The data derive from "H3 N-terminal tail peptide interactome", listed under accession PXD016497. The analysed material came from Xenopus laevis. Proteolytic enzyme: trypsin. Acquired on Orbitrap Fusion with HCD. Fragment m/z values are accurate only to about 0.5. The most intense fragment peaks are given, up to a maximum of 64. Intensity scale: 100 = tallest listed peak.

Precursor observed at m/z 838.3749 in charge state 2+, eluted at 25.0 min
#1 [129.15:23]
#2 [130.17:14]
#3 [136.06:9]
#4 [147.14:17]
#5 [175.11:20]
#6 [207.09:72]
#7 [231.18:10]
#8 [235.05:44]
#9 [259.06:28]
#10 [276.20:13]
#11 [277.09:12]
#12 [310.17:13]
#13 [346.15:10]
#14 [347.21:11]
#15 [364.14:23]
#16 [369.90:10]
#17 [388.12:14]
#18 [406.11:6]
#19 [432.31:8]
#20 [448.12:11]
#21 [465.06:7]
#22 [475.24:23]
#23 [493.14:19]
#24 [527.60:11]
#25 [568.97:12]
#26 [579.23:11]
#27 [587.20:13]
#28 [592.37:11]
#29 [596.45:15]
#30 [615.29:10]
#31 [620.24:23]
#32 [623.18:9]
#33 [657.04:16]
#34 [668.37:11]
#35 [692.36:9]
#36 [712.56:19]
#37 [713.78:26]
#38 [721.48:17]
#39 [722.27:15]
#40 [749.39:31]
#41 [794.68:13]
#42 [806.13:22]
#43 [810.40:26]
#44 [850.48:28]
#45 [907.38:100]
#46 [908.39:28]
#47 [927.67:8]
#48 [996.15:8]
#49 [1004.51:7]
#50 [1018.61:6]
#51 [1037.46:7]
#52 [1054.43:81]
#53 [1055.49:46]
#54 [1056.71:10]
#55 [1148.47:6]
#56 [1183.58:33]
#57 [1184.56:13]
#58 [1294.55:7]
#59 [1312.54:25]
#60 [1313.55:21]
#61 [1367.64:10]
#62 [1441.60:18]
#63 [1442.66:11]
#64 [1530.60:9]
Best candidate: SFEEEFGTESTKER
Certainty: confident
Mods: none | Explained intensity: 61% | Observed mass: 1674.735 Da
Explained peaks: 175.11 (y1); 207.09 (a2); 235.05 (b2); 346.15 (b3-H2O); 364.14 (b3); 432.31 (y3); 465.06 (a4); 475.24 (b4-H2O); 493.14 (b4); 592.37 (y10²⁺); 620.24 (y5); 657.04 (y11²⁺); 721.48 (y12²⁺); 749.39 (y6); 850.48 (y7); 907.38 (y8); 908.39 (y8 iso1); 1037.46 (y9-NH3); 1054.43 (y9); 1055.49 (y9 iso1); 1183.58 (y10); 1184.56 (y10 iso1); 1294.55 (y11-H2O); 1312.54 (y11); 1313.55 (y11 iso1); 1441.60 (y12); 1442.66 (y12 iso1)